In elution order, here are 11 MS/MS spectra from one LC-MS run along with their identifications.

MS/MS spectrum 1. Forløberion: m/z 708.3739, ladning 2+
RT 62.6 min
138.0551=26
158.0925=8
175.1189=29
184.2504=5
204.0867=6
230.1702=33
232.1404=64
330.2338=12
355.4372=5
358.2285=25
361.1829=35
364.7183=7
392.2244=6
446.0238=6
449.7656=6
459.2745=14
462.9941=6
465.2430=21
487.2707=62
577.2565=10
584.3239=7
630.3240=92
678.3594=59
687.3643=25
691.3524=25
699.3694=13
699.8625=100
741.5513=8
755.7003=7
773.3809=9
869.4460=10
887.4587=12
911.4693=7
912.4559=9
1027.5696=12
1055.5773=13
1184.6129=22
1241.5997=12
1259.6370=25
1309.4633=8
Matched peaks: 175.1189 -> y1 +R; 232.1404 -> y2 +G; 361.1829 -> y3 +E; 577.2565 -> y5 +SE; 465.2430 -> y8++ +PVR; 358.2285 -> b1 +(tmt)-Q; 487.2707 -> b2 +E; 584.3239 -> b3 +P; 1055.5773 -> b7; 1184.6129 -> b8 +E; 158.0925 -> y1-NH3; 911.4693 -> y8-H2O; 912.4559 -> y8-NH3; 330.2338 -> a1; 459.2745 -> a2; 1027.5696 -> a7; 699.3694 -> parent-H2O++; 699.8625 -> parent-NH3++; 230.1702 -> tag ion
Candidate: (tmt)-QEPVRSEEGR [99%]
Modifications: a TMT 6/10/11-plex tag on the N-terminus | Explained intensity: 58% | Backbone bonds with an ion: 7 of 9 | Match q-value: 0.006

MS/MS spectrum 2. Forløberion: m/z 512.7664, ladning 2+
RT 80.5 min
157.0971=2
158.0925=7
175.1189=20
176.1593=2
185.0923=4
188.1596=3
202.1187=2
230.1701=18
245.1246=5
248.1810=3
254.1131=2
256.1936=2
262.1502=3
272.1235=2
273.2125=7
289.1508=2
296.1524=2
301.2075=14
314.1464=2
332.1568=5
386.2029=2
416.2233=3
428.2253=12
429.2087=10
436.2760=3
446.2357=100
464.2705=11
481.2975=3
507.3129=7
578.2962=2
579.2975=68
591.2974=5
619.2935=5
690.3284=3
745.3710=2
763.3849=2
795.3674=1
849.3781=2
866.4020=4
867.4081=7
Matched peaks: 175.1189 -> y1 +R; 262.1502 -> y2 +S; 446.2357 -> y4 +PS; 301.2075 -> b1 +(tmt)-A; 464.2705 -> b2 +Y; 579.2975 -> b3 +D; 763.3849 -> b5 +PS; 158.0925 -> y1-NH3; 245.1246 -> y2-NH3; 332.1568 -> y3-NH3; 428.2253 -> y4-H2O; 429.2087 -> y4-NH3; 745.3710 -> b5-H2O; 273.2125 -> a1; 436.2760 -> a2; 157.0971 -> internal-PS-CO; 185.0923 -> internal-PS; 254.1131 -> internal-PSS-H2O; 272.1235 -> internal-PSS; 230.1701 -> tag ion
Candidate: (tmt)-AYDPSSR [99%]
Modifications: a TMT 6/10/11-plex tag on the N-terminus | Explained intensity: 83% | Backbone bonds with an ion: 5 of 6 | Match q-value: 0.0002

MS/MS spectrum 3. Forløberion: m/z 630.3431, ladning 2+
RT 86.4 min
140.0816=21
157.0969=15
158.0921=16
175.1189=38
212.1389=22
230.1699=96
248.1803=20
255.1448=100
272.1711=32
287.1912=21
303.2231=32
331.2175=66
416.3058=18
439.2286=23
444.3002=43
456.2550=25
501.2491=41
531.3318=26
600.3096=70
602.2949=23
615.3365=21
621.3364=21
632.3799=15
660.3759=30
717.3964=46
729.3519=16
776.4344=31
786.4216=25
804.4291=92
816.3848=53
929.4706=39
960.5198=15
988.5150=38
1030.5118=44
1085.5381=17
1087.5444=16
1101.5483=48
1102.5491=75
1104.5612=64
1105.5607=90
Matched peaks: 175.1189 -> y1 +R; 272.1711 -> y2 +P; 456.2550 -> y4 +PS; 600.3096 -> y6 +GS; 729.3519 -> y7 +E; 816.3848 -> y8 +S; 929.4706 -> y9 +I; 331.2175 -> b1 +(tmt)-T; 444.3002 -> b2 +I; 531.3318 -> b3 +S; 660.3759 -> b4 +E; 717.3964 -> b5 +G; 804.4291 -> b6 +S; 988.5150 -> b8 +PS; 158.0921 -> y1-NH3; 255.1448 -> y2-NH3; 439.2286 -> y4-NH3; 786.4216 -> b6-H2O; 303.2231 -> a1; 416.3058 -> a2; 632.3799 -> a4; 776.4344 -> a6; 960.5198 -> a8; 621.3364 -> parent-H2O++; 230.1699 -> tag ion
Candidate: (tmt)-TISEGSPSPR [99%]
Modifications: a TMT 6/10/11-plex tag on the N-terminus | Explained intensity: 65% | Backbone bonds with an ion: 8 of 9 | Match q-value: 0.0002

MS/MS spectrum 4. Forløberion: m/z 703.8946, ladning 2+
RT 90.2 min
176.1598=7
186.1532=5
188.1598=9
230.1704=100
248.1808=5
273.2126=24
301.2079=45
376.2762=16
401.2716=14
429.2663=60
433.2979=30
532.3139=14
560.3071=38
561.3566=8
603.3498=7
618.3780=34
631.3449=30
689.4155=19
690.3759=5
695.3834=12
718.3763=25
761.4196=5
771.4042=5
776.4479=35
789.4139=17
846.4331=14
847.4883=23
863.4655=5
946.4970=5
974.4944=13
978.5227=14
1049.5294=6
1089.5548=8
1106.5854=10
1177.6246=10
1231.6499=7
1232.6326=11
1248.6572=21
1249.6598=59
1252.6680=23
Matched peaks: 376.2762 -> y1 +K(tmt); 433.2979 -> y2 +G; 561.3566 -> y3 +Q; 618.3780 -> y4 +G; 689.4155 -> y5 +A; 776.4479 -> y6 +S; 847.4883 -> y7 +A; 978.5227 -> y8 +M; 1106.5854 -> y9 +Q; 301.2079 -> b1 +(tmt)-A; 429.2663 -> b2 +Q; 560.3071 -> b3 +M; 631.3449 -> b4 +A; 718.3763 -> b5 +S; 789.4139 -> b6 +A; 846.4331 -> b7 +G; 974.4944 -> b8 +Q; 1089.5548 -> y9-NH3; 771.4042 -> b6-H2O; 273.2126 -> a1; 401.2716 -> a2; 532.3139 -> a3; 603.3498 -> a4; 761.4196 -> a6; 946.4970 -> a8; 695.3834 -> parent-NH3++; 230.1704 -> tag ion
Candidate: (tmt)-AQMASAGQGK(tmt) [99%]
Modifications: a TMT 6/10/11-plex tag on the N-terminus and a TMT 6/10/11-plex tag on K10 | Explained intensity: 78% | Backbone bonds with an ion: 9 of 9 | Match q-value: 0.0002

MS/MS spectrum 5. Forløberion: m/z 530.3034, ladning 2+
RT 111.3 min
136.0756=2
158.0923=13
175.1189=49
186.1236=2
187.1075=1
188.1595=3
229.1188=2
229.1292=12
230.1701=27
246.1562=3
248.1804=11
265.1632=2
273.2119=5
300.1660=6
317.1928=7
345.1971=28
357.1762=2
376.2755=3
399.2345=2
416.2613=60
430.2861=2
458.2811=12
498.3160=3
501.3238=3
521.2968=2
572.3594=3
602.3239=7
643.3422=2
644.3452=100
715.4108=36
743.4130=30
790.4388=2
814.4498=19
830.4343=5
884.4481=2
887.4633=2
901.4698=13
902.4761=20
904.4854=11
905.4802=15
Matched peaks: 175.1189 -> y1 +R; 246.1562 -> y2 +A; 317.1928 -> y3 +A; 416.2613 -> y4 +V; 602.3239 -> y6 +AD; 715.4108 -> y7 +L; 345.1971 -> b1 +(tmt)-D; 458.2811 -> b2 +L; 644.3452 -> b4 +AD; 743.4130 -> b5 +V; 814.4498 -> b6 +A; 158.0923 -> y1-NH3; 229.1292 -> y2-NH3; 300.1660 -> y3-NH3; 399.2345 -> y4-NH3; 430.2861 -> a2; 501.3238 -> a3; 521.2968 -> parent-H2O++; 357.1762 -> internal-ADVA; 230.1701 -> tag ion
Candidate: (tmt)-DLADVAAR [99%]
Modifications: a TMT 6/10/11-plex tag on the N-terminus | Explained intensity: 80% | Backbone bonds with an ion: 6 of 7 | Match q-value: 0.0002

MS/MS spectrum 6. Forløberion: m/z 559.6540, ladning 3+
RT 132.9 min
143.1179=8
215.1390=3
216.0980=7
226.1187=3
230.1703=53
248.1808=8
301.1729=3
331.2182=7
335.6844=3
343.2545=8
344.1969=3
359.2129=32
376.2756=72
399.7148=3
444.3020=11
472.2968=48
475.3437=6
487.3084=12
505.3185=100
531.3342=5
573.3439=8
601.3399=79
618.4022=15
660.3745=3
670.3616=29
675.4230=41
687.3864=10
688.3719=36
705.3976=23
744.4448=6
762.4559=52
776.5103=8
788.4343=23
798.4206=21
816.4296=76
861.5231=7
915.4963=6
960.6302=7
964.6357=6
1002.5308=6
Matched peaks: 376.2756 -> y1 +K(tmt); 505.3185 -> y2 +E; 618.4022 -> y3 +L; 675.4230 -> y4 +G; 762.4559 -> y5 +S; 861.5231 -> y6 +V; 359.2129 -> b1 +(tmt)-E; 472.2968 -> b2 +L; 601.3399 -> b3 +E; 688.3719 -> b4 +S; 816.4296 -> b5 +Q; 915.4963 -> b6 +V; 1002.5308 -> b7 +S; 487.3084 -> y2-H2O; 744.4448 -> y5-H2O; 670.3616 -> b4-H2O; 798.4206 -> b5-H2O; 331.2182 -> a1; 444.3020 -> a2; 573.3439 -> a3; 660.3745 -> a4; 788.4343 -> a5; 216.0980 -> internal-SQ; 230.1703 -> tag ion
Candidate: (tmt)-ELESQVSGLEK(tmt) [99%]
Modifications: a TMT 6/10/11-plex tag on the N-terminus and a TMT 6/10/11-plex tag on K11 | Explained intensity: 87% | Backbone bonds with an ion: 10 of 10 | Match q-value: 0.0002

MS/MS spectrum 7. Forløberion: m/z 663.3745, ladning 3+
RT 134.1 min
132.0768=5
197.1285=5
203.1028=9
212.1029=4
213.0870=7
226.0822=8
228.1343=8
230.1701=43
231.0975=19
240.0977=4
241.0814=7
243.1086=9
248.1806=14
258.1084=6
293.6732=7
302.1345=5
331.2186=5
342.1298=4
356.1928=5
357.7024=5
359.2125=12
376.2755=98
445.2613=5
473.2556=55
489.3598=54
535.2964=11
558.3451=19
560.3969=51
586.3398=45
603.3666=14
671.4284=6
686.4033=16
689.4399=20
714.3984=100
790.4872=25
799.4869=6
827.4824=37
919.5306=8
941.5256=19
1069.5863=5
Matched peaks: 376.2755 -> y1 +K(tmt); 489.3598 -> y2 +I; 560.3969 -> y3 +A; 689.4399 -> y4 +E; 790.4872 -> y5 +T; 919.5306 -> y6 +E; 359.2125 -> b1 +(tmt)-E; 473.2556 -> b2 +N; 586.3398 -> b3 +L; 714.3984 -> b4 +Q; 827.4824 -> b5 +L; 941.5256 -> b6 +N; 1069.5863 -> b7 +Q; 671.4284 -> y4-H2O; 331.2186 -> a1; 445.2613 -> a2; 558.3451 -> a3; 686.4033 -> a4; 799.4869 -> a5; 203.1028 -> internal-ET-CO; 213.0870 -> internal-ET-H2O; 228.1343 -> internal-NL; 231.0975 -> internal-ET; 240.0977 -> internal-QE-H2O; 243.1086 -> internal-NQ; 258.1084 -> internal-QE; 302.1345 -> internal-TEA; 356.1928 -> internal-NLQ; 230.1701 -> tag ion
Candidate: (tmt)-ENLQLNQETEAIK(tmt) [99%]
Modifications: a TMT 6/10/11-plex tag on the N-terminus and a TMT 6/10/11-plex tag on K13 | Explained intensity: 89% | Backbone bonds with an ion: 12 of 12 | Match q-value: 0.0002

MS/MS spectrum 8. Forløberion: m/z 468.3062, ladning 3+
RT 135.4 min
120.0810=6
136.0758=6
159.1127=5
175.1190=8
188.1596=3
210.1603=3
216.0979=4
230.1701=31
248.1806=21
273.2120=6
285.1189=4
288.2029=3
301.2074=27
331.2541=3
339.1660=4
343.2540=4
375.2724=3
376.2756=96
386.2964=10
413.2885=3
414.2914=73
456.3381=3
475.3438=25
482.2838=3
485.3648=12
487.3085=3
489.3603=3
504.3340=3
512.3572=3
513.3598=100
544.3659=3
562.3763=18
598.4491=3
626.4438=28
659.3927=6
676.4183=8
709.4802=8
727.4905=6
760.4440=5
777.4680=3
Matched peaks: 376.2756 -> y1 +K(tmt); 475.3438 -> y2 +V; 562.3763 -> y3 +S; 676.4183 -> y4 +N; 777.4680 -> y5 +T; 301.2074 -> b1 +(tmt)-A; 414.2914 -> b2 +L; 513.3598 -> b3 +V; 626.4438 -> b4 +I; 727.4905 -> b5 +T; 544.3659 -> y3-H2O; 659.3927 -> y4-NH3; 760.4440 -> y5-NH3; 709.4802 -> b5-H2O; 273.2120 -> a1; 386.2964 -> a2; 485.3648 -> a3; 598.4491 -> a4; 216.0979 -> internal-TN; 230.1701 -> tag ion
Candidate: (tmt)-ALVITNSVK(tmt) [99%]
Modifications: a TMT 6/10/11-plex tag on the N-terminus and a TMT 6/10/11-plex tag on K9 | Explained intensity: 83% | Backbone bonds with an ion: 8 of 8 | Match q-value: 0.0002

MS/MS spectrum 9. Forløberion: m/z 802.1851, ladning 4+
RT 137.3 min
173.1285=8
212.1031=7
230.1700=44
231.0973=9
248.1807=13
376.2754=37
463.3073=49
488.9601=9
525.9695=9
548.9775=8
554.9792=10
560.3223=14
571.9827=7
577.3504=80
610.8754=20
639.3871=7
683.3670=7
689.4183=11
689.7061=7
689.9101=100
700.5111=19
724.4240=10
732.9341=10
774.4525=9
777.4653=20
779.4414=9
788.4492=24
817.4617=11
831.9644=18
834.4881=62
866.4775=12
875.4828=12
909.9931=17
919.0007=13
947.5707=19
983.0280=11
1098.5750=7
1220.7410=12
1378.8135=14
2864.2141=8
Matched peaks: 376.2754 -> y1 +K(tmt); 463.3073 -> y2 +S; 577.3504 -> y3 +N; 777.4653 -> y5 +SL; 834.4881 -> y6 +G; 947.5707 -> y7 +I; 700.5111 -> b2 +(tmt)-LK(tmt); 1220.7410 -> b6; 610.8754 -> b6++; 639.3871 -> b7++ +G; 560.3223 -> y3-NH3; 817.4617 -> y6-NH3; 231.0973 -> internal-TE; 230.1700 -> tag ion
Candidate: (tmt)-LK(tmt)PFFEGM(ox)SQSSSQTEIGSLNSK(tmt) [90%]
Modifications: a TMT 6/10/11-plex tag on the N-terminus, a TMT 6/10/11-plex tag on K2, oxidation on M8 and a TMT 6/10/11-plex tag on K23 | Explained intensity: 52% | Backbone bonds with an ion: 9 of 22 | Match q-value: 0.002

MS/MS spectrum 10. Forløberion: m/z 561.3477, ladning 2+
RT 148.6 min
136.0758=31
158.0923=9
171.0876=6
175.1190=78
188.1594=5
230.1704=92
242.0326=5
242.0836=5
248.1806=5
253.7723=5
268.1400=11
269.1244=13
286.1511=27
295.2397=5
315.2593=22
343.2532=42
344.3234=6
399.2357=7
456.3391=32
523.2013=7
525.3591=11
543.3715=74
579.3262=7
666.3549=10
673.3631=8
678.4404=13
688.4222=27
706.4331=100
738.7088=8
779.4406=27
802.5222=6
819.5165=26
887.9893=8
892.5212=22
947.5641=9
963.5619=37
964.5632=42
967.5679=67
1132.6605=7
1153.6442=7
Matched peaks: 175.1190 -> y1 +R; 579.3262 -> y4 +YIQ; 666.3549 -> y5 +S; 779.4406 -> y6 +L; 343.2532 -> b1 +(tmt)-L; 456.3391 -> b2 +L; 543.3715 -> b3 +S; 706.4331 -> b4 +Y; 819.5165 -> b5 +I; 947.5641 -> b6 +Q; 158.0923 -> y1-NH3; 286.1511 -> y2-NH3; 399.2357 -> y3-NH3; 525.3591 -> b3-H2O; 688.4222 -> b4-H2O; 315.2593 -> a1; 678.4404 -> a4; 136.0758 -> imm. Y; 230.1704 -> tag ion
Candidate: (tmt)-LLSYIQR [99%]
Modifications: a TMT 6/10/11-plex tag on the N-terminus | Explained intensity: 69% | Backbone bonds with an ion: 6 of 6 | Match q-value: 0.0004

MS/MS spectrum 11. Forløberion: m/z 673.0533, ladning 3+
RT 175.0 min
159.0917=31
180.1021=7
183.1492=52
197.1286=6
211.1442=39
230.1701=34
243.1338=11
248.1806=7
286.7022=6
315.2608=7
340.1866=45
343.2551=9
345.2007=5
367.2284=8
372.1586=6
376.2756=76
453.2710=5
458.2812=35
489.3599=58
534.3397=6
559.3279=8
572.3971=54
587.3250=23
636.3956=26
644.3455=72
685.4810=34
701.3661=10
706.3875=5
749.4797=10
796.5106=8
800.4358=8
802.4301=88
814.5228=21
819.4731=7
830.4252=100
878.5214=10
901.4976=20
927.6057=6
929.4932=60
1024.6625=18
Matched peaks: 376.2756 -> y1 +K(tmt); 489.3599 -> y2 +I; 636.3956 -> y3 +M(ox); 749.4797 -> y4 +I; 878.5214 -> y5 +E; 343.2551 -> b1 +(tmt)-L; 458.2812 -> b2 +D; 587.3250 -> b3 +E; 644.3455 -> b4 +G; 830.4252 -> b5 +W; 929.4932 -> b6 +V; 572.3971 -> y3-CH4SO; 685.4810 -> y4-CH4SO; 814.5228 -> y5-CH4SO; 927.6057 -> y6-CH4SO; 1024.6625 -> y7-CH4SO; 315.2608 -> a1; 559.3279 -> a3; 802.4301 -> a5; 901.4976 -> a6; 183.1492 -> internal-PL-CO; 197.1286 -> internal-VP; 211.1442 -> internal-PL; 243.1338 -> internal-LE; 340.1866 -> internal-PLE; 453.2710 -> internal-PLEI; 159.0917 -> imm. W; 230.1701 -> tag ion
Candidate: (tmt)-LDEGWVPLEIM(ox)IK(tmt) [99%]
Modifications: a TMT 6/10/11-plex tag on the N-terminus, oxidation on M11 and a TMT 6/10/11-plex tag on K13 | Explained intensity: 92% | Backbone bonds with an ion: 11 of 12 | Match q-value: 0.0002

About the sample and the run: Species: Homo sapiens. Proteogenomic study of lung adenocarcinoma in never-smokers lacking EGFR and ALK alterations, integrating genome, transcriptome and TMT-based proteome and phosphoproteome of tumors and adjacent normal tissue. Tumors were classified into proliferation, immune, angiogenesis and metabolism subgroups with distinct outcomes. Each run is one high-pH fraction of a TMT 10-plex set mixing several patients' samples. Experimental condition: material: lung tissue; clinical group: never-smoker lung adenocarcinoma without EGFR or ALK alteration; extract: tryptic peptides, high-pH reversed-phase fraction, global proteome; fraction: 1. Digest: trypsin. For these measurements the instrument was Q Exactive and fragmentation was done by HCD.